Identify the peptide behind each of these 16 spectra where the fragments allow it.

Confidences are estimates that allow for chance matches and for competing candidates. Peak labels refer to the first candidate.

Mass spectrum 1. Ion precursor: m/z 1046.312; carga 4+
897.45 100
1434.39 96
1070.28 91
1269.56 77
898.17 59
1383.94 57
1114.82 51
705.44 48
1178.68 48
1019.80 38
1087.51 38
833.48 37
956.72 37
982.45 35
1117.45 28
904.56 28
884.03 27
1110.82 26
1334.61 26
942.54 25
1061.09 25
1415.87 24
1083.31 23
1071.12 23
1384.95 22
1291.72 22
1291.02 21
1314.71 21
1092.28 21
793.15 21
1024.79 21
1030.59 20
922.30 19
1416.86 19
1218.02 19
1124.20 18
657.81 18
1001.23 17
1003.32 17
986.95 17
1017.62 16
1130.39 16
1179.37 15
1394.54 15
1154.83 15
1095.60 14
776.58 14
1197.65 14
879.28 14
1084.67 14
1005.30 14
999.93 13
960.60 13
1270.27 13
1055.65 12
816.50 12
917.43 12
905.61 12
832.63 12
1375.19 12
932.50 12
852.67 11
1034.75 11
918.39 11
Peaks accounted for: [(705.44, "y5"), (776.58, "b11²⁺"), (816.50, "y6-NH3"), (833.48, "y6"), (897.45, "b13²⁺"), (904.56, "y7"), (905.61, "y7 M+1"), (1017.62, "y8"), (1019.80, "b15²⁺"), (1070.28, "b16²⁺"), (1110.82, "b6"), (1291.02, "b20²⁺"), (1314.71, "y11"), (1383.94, "b22²⁺"), (1415.87, "y12"), (1434.39, "b23²⁺")]
Candidates:
1. (tmt)-TPK(tmt)PVEPAASDLEPFTPTDQSVTPEAIAQGGQSK(tmt) as its M+1 isotope: probable, 90%

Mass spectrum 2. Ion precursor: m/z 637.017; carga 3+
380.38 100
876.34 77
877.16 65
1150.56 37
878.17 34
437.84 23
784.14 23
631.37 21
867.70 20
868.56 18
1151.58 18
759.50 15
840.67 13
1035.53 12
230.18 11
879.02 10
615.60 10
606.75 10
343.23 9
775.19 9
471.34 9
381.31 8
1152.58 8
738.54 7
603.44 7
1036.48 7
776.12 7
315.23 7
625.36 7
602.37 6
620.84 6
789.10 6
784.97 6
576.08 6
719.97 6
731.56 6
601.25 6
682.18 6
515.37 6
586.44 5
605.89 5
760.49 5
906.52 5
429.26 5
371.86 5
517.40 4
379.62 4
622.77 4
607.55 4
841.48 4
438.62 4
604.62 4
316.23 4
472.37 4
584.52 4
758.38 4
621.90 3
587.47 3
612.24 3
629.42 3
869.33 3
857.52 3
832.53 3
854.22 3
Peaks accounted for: [(315.23, "a1"), (343.23, "b1"), (380.38, "y4²⁺ or b4²⁺"), (437.84, "y5²⁺"), (471.34, "b2"), (515.37, "y2-NH3"), (603.44, "a3"), (629.42, "y3-NH3"), (631.37, "b3"), (719.97, "y9²⁺"), (759.50, "y4"), (760.49, "y4 M+1"), (784.14, "y10²⁺"), (857.52, "y5-NH3"), (906.52, "b5"), (1035.53, "b6"), (1036.48, "b6 M+1"), (1150.56, "b7 or y7")]
Candidates:
1. (tmt)-IQC(cam)QFEDLNK(tmt)R: confident, 99%

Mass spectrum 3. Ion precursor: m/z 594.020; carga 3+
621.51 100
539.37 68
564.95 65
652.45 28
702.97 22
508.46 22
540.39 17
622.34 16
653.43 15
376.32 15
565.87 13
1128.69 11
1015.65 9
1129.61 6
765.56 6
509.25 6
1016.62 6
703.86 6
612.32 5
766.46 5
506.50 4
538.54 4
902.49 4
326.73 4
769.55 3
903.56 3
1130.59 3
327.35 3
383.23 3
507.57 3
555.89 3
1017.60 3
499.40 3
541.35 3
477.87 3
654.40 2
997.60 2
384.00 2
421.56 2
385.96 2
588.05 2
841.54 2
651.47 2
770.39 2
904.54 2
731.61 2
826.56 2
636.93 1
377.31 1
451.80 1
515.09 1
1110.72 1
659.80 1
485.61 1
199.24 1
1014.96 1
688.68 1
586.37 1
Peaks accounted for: [(326.73, "y3²⁺"), (376.32, "y1"), (377.31, "y1 M+1"), (499.40, "b3"), (508.46, "b8²⁺"), (539.37, "y2"), (540.39, "y2 M+1"), (555.89, "b9-H2O²⁺"), (564.95, "b9²⁺"), (612.32, "b10-H2O²⁺"), (621.51, "b10²⁺"), (652.45, "y3"), (653.43, "y3 M+1"), (702.97, "b11²⁺"), (765.56, "y4"), (902.49, "b7"), (1015.65, "b8"), (1016.62, "b8 M+1"), (1128.69, "b9"), (1129.61, "b9 M+1")]
Candidates:
1. (tmt)-LGVC(cam)AN(deam)GLLIYK(tmt): probable, 90%

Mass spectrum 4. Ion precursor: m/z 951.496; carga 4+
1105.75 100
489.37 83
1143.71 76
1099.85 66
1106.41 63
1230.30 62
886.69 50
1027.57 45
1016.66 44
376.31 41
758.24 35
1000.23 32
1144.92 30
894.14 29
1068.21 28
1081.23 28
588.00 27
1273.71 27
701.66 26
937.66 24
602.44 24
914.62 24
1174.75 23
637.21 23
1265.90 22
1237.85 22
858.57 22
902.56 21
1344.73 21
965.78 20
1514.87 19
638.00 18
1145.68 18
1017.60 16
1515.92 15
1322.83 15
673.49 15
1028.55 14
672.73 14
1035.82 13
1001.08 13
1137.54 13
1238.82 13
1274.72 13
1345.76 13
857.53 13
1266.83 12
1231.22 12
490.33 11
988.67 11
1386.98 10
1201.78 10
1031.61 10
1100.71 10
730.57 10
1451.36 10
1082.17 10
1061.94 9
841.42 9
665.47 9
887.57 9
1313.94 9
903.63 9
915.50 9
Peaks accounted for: [(376.31, "y1"), (489.37, "y2"), (490.33, "y2 M+1"), (602.44, "y3"), (665.47, "y10²⁺"), (730.57, "y4"), (857.53, "b7"), (858.57, "y13²⁺"), (886.69, "b16²⁺"), (894.14, "y14²⁺"), (902.56, "y6"), (903.63, "y6 M+1"), (914.62, "b8"), (915.50, "b8 M+1"), (937.66, "y15²⁺"), (965.78, "b18²⁺"), (1000.23, "b19-H2O²⁺"), (1016.66, "y17²⁺"), (1027.57, "b9"), (1028.55, "b9 M+1"), (1031.61, "y7"), (1081.23, "y18²⁺"), (1174.75, "b10"), (1201.78, "y20²⁺"), (1230.30, "y21²⁺"), (1237.85, "b23²⁺"), (1265.90, "y22²⁺"), (1273.71, "b11"), (1274.72, "b11 M+1"), (1322.83, "b25²⁺"), (1344.73, "b12"), (1345.76, "b12 M+1"), (1386.98, "b26²⁺"), (1451.36, "b27²⁺"), (1514.87, "b14"), (1515.92, "b14 M+1")]
Candidates:
1. (tmt)-LAGGN(deam)DVGIFVAGIQEGTSAEQEGLQEGDQILK(tmt): probable, 90%

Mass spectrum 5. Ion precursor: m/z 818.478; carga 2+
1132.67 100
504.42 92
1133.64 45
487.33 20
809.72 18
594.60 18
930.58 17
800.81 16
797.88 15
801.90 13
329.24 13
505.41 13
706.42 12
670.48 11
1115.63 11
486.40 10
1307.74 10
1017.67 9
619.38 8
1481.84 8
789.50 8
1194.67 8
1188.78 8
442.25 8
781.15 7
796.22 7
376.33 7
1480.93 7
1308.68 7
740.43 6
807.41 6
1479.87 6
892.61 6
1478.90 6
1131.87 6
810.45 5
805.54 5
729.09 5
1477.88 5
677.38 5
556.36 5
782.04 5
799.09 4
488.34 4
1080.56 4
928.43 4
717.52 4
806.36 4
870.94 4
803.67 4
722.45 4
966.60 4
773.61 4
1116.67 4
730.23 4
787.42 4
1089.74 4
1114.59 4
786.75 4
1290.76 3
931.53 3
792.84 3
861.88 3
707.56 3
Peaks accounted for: [(329.24, "b1"), (376.33, "y1"), (442.25, "b2"), (486.40, "y2-H2O"), (487.33, "y2-NH3"), (488.34, "y2-NH3 M+1"), (504.42, "y2"), (505.41, "y2 M+1"), (556.36, "b3"), (619.38, "y3"), (670.48, "b4"), (706.42, "y4"), (707.56, "y4 M+1"), (789.50, "a5"), (809.72, "precursor-H2O²⁺"), (930.58, "b6"), (931.53, "b6 M+1"), (966.60, "y6"), (1017.67, "b7"), (1080.56, "y7"), (1114.59, "b8-H2O"), (1115.63, "b8-NH3"), (1116.67, "b8-NH3 M+1"), (1132.67, "b8"), (1133.64, "b8 M+1"), (1194.67, "y8"), (1290.76, "y9-NH3"), (1307.74, "y9"), (1308.68, "y9 M+1")]
Candidates:
1. (tmt)-VLNNFISN(deam)QK(tmt): confident, 99%

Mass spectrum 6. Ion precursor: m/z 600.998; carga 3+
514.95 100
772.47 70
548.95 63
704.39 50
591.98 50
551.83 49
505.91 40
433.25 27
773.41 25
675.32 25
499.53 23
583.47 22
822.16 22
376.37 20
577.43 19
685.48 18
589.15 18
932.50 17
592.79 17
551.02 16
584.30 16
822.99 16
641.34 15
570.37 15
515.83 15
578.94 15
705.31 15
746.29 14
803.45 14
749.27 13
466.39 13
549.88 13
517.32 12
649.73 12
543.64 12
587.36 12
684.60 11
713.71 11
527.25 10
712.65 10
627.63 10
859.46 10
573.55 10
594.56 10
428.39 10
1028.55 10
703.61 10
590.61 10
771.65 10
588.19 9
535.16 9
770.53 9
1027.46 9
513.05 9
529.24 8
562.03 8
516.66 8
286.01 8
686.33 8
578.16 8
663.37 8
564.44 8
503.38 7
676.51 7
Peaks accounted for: [(428.39, "b2"), (433.25, "y3"), (466.39, "y8²⁺"), (499.53, "b7²⁺"), (505.91, "y9-H2O²⁺"), (514.95, "y9²⁺"), (529.24, "y4-NH3"), (548.95, "b8²⁺"), (577.43, "b9²⁺"), (578.94, "y10²⁺"), (684.60, "b11²⁺"), (704.39, "y6"), (705.31, "y6 M+1"), (772.47, "b5"), (773.41, "b5 M+1"), (803.45, "y7"), (1028.55, "y9")]
Candidates:
1. (tmt)-VVSEQPQVGTLEER as its M+1 isotope: confident, 99%

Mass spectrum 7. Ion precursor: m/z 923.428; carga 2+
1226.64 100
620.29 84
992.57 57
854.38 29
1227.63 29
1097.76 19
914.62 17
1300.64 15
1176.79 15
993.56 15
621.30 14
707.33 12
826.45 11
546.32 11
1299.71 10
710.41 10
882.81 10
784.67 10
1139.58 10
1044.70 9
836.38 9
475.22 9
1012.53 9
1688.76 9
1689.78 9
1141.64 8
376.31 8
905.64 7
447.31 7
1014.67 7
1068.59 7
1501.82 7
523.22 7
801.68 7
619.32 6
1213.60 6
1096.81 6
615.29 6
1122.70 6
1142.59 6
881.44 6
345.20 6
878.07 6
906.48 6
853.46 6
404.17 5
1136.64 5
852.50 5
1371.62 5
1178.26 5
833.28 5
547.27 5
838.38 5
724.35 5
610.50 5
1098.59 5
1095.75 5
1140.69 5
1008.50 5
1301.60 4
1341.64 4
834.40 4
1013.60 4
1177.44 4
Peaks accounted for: [(345.20, "b1"), (376.31, "y1"), (620.29, "b3"), (621.30, "b3 M+1"), (707.33, "b4"), (710.41, "y4"), (826.45, "a5"), (836.38, "b5-H2O"), (838.38, "y6"), (854.38, "b5"), (914.62, "precursor-H2O²⁺"), (992.57, "y8"), (993.56, "y8 M+1"), (1008.50, "b7"), (1122.70, "y9-NH3"), (1136.64, "b9"), (1139.58, "y9"), (1140.69, "y9 M+1"), (1226.64, "y10"), (1227.63, "y10 M+1"), (1341.64, "y11"), (1501.82, "y12")]
Candidates:
1. (tmt)-DC(cam)N(deam)SFPGGASSC(cam)K(tmt): probable, 95%

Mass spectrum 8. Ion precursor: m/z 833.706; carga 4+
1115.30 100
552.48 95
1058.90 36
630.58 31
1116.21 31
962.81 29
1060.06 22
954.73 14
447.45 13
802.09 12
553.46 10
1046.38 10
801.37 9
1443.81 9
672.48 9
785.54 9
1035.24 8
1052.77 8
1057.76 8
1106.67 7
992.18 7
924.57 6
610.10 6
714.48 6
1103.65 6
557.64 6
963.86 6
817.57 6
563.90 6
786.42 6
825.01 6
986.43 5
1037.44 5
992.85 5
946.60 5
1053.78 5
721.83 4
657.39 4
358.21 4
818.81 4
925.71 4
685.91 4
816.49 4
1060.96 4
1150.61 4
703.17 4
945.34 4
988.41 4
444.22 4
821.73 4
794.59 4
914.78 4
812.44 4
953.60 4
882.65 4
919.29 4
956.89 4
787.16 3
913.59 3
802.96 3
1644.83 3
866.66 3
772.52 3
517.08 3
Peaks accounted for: [(358.21, "b1"), (447.45, "y2"), (517.08, "y5²⁺"), (552.48, "y6²⁺"), (610.10, "y7²⁺"), (630.58, "y13³⁺"), (672.48, "b4"), (785.54, "b5"), (801.37, "y18-H2O³⁺"), (913.59, "b6"), (954.73, "y22³⁺"), (962.81, "b22³⁺"), (1046.38, "y15²⁺"), (1057.76, "b17²⁺"), (1103.65, "y6"), (1115.30, "b18²⁺"), (1150.61, "b19²⁺"), (1443.81, "b11")]
Candidates:
1. (tmt)-QISNLQQSISDAEQRGEN(deam)ALK(tmt)DAK(tmt): confident, 98%

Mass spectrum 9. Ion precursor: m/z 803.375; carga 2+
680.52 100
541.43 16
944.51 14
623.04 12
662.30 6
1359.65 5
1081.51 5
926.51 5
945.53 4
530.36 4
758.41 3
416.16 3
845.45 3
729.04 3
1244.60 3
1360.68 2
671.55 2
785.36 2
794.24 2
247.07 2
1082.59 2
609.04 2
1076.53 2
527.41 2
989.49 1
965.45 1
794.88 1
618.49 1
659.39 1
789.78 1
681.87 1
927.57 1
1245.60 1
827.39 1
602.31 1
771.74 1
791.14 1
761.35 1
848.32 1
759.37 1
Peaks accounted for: [(247.07, "y2"), (530.36, "b3"), (541.43, "b8²⁺"), (623.04, "b9²⁺"), (662.30, "y5"), (680.52, "b10²⁺"), (729.04, "b11²⁺"), (758.41, "b5"), (759.37, "b5 M+1"), (794.24, "precursor-H2O²⁺"), (827.39, "b6-H2O"), (845.45, "b6"), (926.51, "b7-H2O"), (944.51, "b7"), (945.53, "b7 M+1"), (1081.51, "b8"), (1082.59, "b8 M+1"), (1244.60, "b9"), (1245.60, "b9 M+1"), (1359.65, "b10"), (1360.68, "b10 M+1")]
Candidates:
1. (tmt)-QGDEVSVHYDPM: confident, 99%

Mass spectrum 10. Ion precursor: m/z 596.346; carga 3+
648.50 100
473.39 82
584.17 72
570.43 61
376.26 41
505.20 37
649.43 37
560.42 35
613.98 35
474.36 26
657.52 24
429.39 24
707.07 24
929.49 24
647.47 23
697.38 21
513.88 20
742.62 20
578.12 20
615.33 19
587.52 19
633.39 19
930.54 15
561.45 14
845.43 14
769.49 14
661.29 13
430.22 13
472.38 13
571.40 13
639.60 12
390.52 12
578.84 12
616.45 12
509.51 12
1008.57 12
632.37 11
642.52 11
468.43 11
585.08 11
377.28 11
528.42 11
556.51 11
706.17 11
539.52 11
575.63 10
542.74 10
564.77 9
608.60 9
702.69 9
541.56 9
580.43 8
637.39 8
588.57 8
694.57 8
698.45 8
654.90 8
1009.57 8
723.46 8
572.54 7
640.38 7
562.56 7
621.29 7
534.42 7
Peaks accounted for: [(376.26, "y1"), (377.28, "y1 M+1"), (429.39, "y6²⁺"), (473.39, "y2"), (474.36, "y2 M+1"), (509.51, "y7²⁺"), (513.88, "b7²⁺"), (560.42, "y3"), (561.45, "y3 M+1"), (570.43, "b8²⁺"), (613.98, "b9²⁺"), (647.47, "y4"), (648.50, "b10-H2O²⁺"), (657.52, "b10²⁺"), (706.17, "b11²⁺"), (769.49, "b5"), (929.49, "b6"), (930.54, "b6 M+1"), (1008.57, "b7-H2O"), (1009.57, "b7-H2O M+1")]
Candidates:
1. (tmt)-SIPLEC(cam)PLSSPK(tmt) as its M+1 isotope: confident, 99%

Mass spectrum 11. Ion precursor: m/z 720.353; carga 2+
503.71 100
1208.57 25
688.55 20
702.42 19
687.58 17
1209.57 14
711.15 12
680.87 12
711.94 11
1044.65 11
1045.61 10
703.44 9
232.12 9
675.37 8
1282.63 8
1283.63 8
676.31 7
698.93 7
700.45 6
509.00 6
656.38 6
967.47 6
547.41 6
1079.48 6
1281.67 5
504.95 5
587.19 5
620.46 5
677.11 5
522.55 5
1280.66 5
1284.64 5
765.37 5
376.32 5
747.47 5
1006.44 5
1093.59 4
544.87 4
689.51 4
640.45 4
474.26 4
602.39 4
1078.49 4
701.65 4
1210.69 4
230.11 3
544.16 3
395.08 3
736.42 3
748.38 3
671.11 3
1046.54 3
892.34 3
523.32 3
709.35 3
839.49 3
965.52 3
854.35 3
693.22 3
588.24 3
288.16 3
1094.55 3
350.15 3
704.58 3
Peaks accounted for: [(232.12, "y2"), (675.37, "y6"), (711.15, "precursor-H2O²⁺"), (747.47, "b4-H2O"), (765.37, "b4"), (965.52, "b6"), (1093.59, "b7"), (1094.55, "b7 M+1"), (1208.57, "b8"), (1209.57, "b8 M+1")]
Candidates:
1. (tmt)-YENESLQN(deam)GR: likely, 65%
2. something unlisted: unlikely, 35%

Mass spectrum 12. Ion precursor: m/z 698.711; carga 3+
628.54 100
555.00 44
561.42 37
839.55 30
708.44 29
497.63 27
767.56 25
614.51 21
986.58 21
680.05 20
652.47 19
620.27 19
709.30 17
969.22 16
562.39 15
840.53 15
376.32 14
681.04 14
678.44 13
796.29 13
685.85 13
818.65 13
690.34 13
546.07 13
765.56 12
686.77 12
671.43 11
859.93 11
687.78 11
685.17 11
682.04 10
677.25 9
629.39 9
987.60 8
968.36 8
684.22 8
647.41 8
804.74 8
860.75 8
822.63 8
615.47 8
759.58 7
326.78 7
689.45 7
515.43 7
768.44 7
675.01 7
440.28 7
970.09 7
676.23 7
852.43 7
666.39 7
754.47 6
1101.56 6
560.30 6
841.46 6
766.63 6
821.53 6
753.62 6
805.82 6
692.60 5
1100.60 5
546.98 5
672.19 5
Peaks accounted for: [(326.78, "b4²⁺"), (376.32, "y1"), (440.28, "b6²⁺"), (515.43, "b3"), (546.07, "b8-H2O²⁺"), (555.00, "b8²⁺"), (561.42, "y3"), (562.39, "y3 M+1"), (628.54, "b9²⁺"), (652.47, "b4"), (708.44, "y4"), (709.30, "y4 M+1"), (765.56, "b5"), (766.63, "b5 M+1"), (767.56, "b11²⁺"), (796.29, "b12²⁺"), (821.53, "y5-H2O"), (839.55, "y5"), (840.53, "y5 M+1"), (859.93, "b13²⁺"), (986.58, "y6"), (987.60, "y6 M+1"), (1100.60, "y7")]
Candidates:
1. (tmt)-AITHLNN(deam)NFMFGQK(tmt): possible, 45%
2. (tmt)-AITHLNNN(deam)FMFGQK(tmt): possible, 40%
3. (tmt)-AITHLN(deam)NNFMFGQK(tmt): unlikely, 10%
The fragments leave the site open.

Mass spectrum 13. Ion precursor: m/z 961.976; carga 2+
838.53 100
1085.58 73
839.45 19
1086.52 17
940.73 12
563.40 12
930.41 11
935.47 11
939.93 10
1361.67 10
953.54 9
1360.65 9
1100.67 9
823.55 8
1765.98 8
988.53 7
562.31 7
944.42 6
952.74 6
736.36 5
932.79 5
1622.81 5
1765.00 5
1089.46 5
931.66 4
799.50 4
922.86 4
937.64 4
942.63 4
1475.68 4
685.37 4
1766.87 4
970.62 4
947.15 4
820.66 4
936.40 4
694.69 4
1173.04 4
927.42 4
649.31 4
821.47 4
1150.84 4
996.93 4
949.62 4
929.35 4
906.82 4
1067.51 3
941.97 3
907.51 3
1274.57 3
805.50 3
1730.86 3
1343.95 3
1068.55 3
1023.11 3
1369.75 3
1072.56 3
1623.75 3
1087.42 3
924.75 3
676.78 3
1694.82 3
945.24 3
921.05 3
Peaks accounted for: [(562.31, "b3"), (649.31, "b4"), (736.36, "b5"), (805.50, "b6-H2O"), (823.55, "b6"), (838.53, "y7"), (839.45, "y7 M+1"), (935.47, "y8-H2O"), (936.40, "y8-H2O M+1"), (942.63, "a7"), (970.62, "b7"), (1067.51, "b8-H2O"), (1085.58, "b8"), (1086.52, "b8 M+1"), (1100.67, "y9"), (1274.57, "y11"), (1361.67, "y12"), (1369.75, "b11-H2O"), (1475.68, "y13"), (1622.81, "y14"), (1623.75, "y14 M+1"), (1730.86, "b14-H2O")]
Candidates:
1. (tmt)-AFNSSSFN(deam)SNTFLTR: confident, 99%

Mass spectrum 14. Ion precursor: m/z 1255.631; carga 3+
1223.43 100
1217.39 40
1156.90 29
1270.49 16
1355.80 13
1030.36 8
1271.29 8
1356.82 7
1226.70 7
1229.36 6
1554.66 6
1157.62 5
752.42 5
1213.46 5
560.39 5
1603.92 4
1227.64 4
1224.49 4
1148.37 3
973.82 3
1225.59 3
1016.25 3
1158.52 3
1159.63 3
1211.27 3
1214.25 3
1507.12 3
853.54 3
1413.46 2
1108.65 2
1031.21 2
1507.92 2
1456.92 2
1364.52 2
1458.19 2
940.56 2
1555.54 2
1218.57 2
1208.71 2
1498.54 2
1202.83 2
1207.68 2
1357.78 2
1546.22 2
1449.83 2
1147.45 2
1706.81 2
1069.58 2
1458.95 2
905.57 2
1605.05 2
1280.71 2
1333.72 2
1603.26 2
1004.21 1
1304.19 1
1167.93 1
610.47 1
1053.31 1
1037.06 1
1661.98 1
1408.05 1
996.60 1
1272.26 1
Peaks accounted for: [(560.39, "b3"), (752.42, "y5"), (853.54, "b6"), (940.56, "b7"), (973.82, "b16²⁺"), (1030.36, "b17²⁺"), (1108.65, "b9"), (1156.90, "b20-H3PO4²⁺"), (1223.43, "precursor-H3PO4³⁺"), (1355.80, "y10"), (1356.82, "y10 M+1"), (1413.46, "y23²⁺"), (1456.92, "y24²⁺"), (1458.19, "b25-H3PO4²⁺")]
Candidates:
1. (tmt)-TQTPPVSPAPQPTEERLPSS(ph)PVYEDAASFK(tmt): probable, 90%
2. (tmt)-TQTPPVSPAPQPTEERLPS(ph)SPVYEDAASFK(tmt): unlikely, 5%
The fragments leave the site open.

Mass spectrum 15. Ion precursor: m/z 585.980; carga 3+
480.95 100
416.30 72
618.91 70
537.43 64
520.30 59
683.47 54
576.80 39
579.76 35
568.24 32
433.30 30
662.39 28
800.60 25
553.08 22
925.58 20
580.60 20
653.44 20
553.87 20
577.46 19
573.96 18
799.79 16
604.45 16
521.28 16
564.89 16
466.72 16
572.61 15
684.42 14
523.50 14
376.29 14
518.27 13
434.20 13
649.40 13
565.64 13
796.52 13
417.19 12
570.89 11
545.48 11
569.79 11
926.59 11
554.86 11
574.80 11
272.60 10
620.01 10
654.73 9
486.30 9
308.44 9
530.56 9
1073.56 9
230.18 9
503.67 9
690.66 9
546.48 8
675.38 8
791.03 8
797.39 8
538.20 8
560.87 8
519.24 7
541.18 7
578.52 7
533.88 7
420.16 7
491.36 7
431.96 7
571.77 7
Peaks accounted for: [(376.29, "y1"), (416.30, "b5²⁺"), (433.30, "y2"), (480.95, "b6²⁺"), (520.30, "y3 or y7²⁺"), (537.43, "b7²⁺"), (570.89, "y8²⁺"), (618.91, "b8²⁺"), (653.44, "b9-H2O²⁺"), (662.39, "b9²⁺"), (683.47, "y4"), (684.42, "y4 M+1"), (796.52, "y5"), (797.39, "y5 M+1"), (925.58, "y6"), (926.59, "y6 M+1"), (1073.56, "b7")]
Candidates:
1. (tmt)-RDN(deam)TNEIYSGK(tmt): possible, 60%
2. (tmt)-RDNTN(deam)EIYSGK(tmt): unlikely, 35%
The fragments leave the site open.

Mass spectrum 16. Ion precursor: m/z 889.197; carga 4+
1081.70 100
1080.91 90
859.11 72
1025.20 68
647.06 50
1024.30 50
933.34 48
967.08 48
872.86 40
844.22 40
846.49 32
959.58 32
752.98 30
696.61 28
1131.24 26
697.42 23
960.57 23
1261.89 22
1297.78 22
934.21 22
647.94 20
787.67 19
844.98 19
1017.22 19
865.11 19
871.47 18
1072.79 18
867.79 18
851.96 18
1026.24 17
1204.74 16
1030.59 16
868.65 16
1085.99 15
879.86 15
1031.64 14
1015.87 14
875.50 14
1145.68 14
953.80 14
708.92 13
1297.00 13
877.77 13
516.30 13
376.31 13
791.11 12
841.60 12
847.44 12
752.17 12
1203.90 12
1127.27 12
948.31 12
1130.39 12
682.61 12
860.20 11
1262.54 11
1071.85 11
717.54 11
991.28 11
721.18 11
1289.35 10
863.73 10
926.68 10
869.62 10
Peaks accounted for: [(647.06, "b10²⁺"), (708.92, "y12²⁺"), (717.54, "b5"), (721.18, "y19³⁺"), (841.60, "y22³⁺"), (844.22, "y15²⁺"), (846.49, "b6"), (847.44, "b6 M+1"), (933.34, "b15²⁺"), (959.58, "b7"), (960.57, "b7 M+1"), (967.08, "y17²⁺"), (1024.30, "y18²⁺"), (1025.20, "b17²⁺"), (1030.59, "b8"), (1080.91, "y19²⁺"), (1145.68, "b9"), (1261.89, "y22²⁺"), (1297.00, "y23²⁺")]
Candidates:
1. (tmt)-ASTLDEIADM(ox)VLDNMIASGQ(deam)LDESIRENVR as its M+2 isotope: unlikely, 30%
2. (tmt)-ASTLDEIADM(ox)VLDN(deam)MIASGQLDESIRENVR as its M+2 isotope: unlikely, 20%
3. (tmt)-ASTLDEIADM(ox)VLDNMIASGQLDESIREN(deam)VR as its M+2 isotope: unlikely, 20%
4. (tmt)-ASTLDEIADM(ox)VLDNMIASGQLDESIRENVR as its M+3 isotope: unlikely, 15%
Deamidation and a 13C precursor both add about 1 Da.

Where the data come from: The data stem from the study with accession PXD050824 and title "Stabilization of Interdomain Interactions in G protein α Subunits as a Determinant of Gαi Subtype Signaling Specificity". The sample material stems from Homo sapiens. The peptides result from digestion with trypsin. These are CID spectra acquired on Orbitrap Fusion. MS2 resolution: low (0.5 m/z tolerance).